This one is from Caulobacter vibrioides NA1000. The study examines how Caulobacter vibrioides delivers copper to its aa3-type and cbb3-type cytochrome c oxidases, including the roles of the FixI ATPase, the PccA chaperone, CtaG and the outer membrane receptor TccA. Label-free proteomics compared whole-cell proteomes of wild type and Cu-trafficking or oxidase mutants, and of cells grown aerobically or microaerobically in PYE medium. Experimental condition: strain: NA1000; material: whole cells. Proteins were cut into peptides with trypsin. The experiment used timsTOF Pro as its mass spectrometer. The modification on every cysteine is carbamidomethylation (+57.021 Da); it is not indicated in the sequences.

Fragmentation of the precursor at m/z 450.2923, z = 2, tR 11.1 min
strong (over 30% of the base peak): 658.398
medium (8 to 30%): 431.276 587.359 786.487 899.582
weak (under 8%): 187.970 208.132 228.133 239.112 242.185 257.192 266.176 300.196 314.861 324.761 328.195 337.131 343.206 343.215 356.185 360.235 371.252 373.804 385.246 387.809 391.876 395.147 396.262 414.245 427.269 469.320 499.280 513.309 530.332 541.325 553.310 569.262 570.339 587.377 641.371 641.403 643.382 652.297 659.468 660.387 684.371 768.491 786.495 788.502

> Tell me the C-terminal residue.
Arginine (R)

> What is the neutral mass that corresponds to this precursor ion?
The expression (m/z − 1.00728) × 2 evaluates to 898.570 Da.

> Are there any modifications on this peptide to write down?
No reportable modification.

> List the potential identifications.
LKAGVAGKR (firm)

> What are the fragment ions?
  228.133 int. AGV
  242.185 b2
  343.206 y3-NH3
  360.235 y3
  414.245 y4-NH3
  431.276 y4
  469.320 b5
  513.309 y5-NH3
  530.332 y5
  570.339 y6-NH3
  587.359 y6
  641.371 y7-NH3
  658.398 y7
  786.495 y8
  899.582 parent